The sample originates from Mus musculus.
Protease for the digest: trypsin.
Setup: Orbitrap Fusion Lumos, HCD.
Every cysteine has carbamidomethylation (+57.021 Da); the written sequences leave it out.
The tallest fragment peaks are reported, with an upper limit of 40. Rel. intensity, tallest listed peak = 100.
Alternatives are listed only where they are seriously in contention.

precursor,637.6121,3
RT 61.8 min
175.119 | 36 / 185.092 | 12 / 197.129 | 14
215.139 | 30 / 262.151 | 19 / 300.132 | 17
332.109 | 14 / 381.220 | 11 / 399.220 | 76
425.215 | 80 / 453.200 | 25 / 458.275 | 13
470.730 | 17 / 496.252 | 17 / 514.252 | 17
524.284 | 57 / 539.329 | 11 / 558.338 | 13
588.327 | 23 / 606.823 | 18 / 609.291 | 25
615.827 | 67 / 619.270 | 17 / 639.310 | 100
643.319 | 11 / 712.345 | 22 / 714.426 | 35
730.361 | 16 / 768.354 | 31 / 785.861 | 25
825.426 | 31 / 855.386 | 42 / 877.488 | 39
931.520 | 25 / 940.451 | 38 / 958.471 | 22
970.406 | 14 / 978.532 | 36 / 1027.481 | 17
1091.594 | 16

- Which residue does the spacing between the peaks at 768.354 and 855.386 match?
  Peak-to-peak difference 87.032; matches serine (S), residue mass 87.032.

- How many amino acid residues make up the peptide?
  Length: 15 residues.

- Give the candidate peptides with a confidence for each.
  1. ELDRFS(ph)LDSEDVYSR, 0.99

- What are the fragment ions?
  175.119 y1+
215.139 a2+
262.151 y2+
332.109 int(DSE)
425.215 y3+
496.252 b4-H2O+
524.284 y4+
639.310 y5+
643.319 b5-H2O+
730.361 b6-H3PO4+
768.354 y6+
785.861 y13-H3PO4++
855.386 y7+
958.471 b8-H3PO4+
970.406 y8+
Apparently also in the isolation window: SPLTYGVGVLNR (2+, m/z 638.36): b2+ 185.092, y5+ 558.338, y7+ 714.426, y8+ 877.488, y9+ 978.532